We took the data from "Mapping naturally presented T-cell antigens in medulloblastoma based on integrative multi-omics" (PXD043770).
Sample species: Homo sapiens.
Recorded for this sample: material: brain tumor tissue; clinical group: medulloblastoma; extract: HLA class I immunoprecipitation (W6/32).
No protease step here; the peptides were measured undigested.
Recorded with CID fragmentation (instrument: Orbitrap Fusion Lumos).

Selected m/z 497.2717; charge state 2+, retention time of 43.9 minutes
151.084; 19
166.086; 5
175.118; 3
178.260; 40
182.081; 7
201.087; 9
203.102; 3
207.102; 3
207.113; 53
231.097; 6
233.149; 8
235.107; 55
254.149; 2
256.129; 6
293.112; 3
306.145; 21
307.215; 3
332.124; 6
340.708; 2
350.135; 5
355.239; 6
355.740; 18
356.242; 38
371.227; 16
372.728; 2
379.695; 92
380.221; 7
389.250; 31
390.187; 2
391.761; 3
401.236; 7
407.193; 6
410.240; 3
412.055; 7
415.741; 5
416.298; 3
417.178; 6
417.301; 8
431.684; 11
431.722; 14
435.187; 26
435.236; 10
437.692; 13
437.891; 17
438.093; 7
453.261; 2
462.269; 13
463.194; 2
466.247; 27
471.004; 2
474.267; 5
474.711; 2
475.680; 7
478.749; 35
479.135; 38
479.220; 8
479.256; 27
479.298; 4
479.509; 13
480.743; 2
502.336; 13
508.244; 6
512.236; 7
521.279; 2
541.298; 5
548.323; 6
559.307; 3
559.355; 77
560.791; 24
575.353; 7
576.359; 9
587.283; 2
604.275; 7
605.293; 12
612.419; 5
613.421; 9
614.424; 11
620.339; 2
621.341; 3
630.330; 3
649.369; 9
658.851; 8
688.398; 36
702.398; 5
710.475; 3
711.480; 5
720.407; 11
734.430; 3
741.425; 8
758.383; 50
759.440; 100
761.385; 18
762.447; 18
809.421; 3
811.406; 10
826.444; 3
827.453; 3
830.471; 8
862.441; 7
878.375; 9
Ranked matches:
1. YAAEGLRTL (very high)
Modified residues: none | Calculated mass: 992.5291 Da | Mass error: -0.2 ppm | Explained intensity: 37% | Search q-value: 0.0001 | From protein: Phospholipid-transporting ATPase VA (ATP10A, O60312) | Species: Homo sapiens
Assignments:
233.149,y(2)
389.250,y(3)
502.336,y(4)
559.355,y(5)
688.398,y(6)
759.440,y(7)
380.221,y(7) 2+
830.471,y(8)
415.741,y(8) 2+
235.107,b(2)
306.145,b(3)
435.187,b(4)
605.293,b(6)
862.441,b(8)
431.722,b(8) 2+
741.425,y(7)-H2O
417.178,b(4)-H2O
587.283,b(6)-H2O
207.113,a(2)
407.193,a(4)